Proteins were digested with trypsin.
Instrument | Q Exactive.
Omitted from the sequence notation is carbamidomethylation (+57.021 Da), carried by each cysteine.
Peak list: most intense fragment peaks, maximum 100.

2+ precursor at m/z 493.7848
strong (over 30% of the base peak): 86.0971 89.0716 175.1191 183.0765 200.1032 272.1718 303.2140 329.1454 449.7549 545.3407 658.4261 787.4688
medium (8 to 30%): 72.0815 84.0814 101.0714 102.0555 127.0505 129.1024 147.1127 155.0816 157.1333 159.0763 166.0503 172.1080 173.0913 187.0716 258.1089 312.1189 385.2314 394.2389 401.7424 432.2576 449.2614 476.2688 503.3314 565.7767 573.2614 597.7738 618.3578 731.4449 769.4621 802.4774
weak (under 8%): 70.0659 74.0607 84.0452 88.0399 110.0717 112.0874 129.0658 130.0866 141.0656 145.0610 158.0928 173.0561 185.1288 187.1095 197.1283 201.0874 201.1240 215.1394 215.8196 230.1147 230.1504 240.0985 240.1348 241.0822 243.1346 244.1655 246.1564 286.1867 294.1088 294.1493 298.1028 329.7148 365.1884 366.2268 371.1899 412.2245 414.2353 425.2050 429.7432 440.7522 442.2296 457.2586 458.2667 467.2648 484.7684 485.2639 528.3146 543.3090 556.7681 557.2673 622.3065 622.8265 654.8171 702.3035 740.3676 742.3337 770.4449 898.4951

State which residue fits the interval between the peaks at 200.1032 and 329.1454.
Observed difference: 129.0422. Matching residue: glutamate (E). Residue mass: 129.0426.

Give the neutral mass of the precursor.
985.555 Da, i.e. (m/z − 1.00728) × 2.

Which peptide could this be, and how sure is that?
AQEILEKR, probability 99%

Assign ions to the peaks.
| m/z | ion |
|---|---|
| 175.1191 | y1 |
| 303.2140 | y2 |
| 432.2576 | y3 |
| 545.3407 | y4 |
| 658.4261 | y5 |
| 329.7148 | y5²⁺ |
| 787.4688 | y6 |
| 394.2389 | y6²⁺ |
| 458.2667 | y7²⁺ |
| 200.1032 | b2 |
| 329.1454 | b3 |
| 442.2296 | b4 |
| 158.0928 | y1-NH3 |
| 286.1867 | y2-NH3 |
| 528.3146 | y4-NH3 |
| 769.4621 | y6-H2O |
| 770.4449 | y6-NH3 |
| 385.2314 | y6-H2O²⁺ |
| 898.4951 | y7-NH3 |
| 449.2614 | y7-H2O²⁺ |
| 449.7549 | y7-NH3²⁺ |
| 183.0765 | b2-NH3 |
| 312.1189 | b3-NH3 |
| 425.2050 | b4-NH3 |
| 172.1080 | a2 |
| 414.2353 | a4 |
| 215.1394 | internal-EI-CO |
| 243.1346 | internal-EI |
| 485.2639 | internal-EILE |
| 84.0452 | imm. E-H2O |
| 84.0814 | imm. K-NH3 |
| 86.0971 | imm. L/I |
| 101.0714 | imm. Q |
| 102.0555 | imm. E |
| 112.0874 | imm. R-NH3 |
Another precursor seems to contribute: GEALDTVKR, charge 2, m/z 494.78; its peaks: b2 187.0716, b3 258.1089, b4 371.1899, y4 503.3314, y5 618.3578, y6 731.4449, y7 802.4774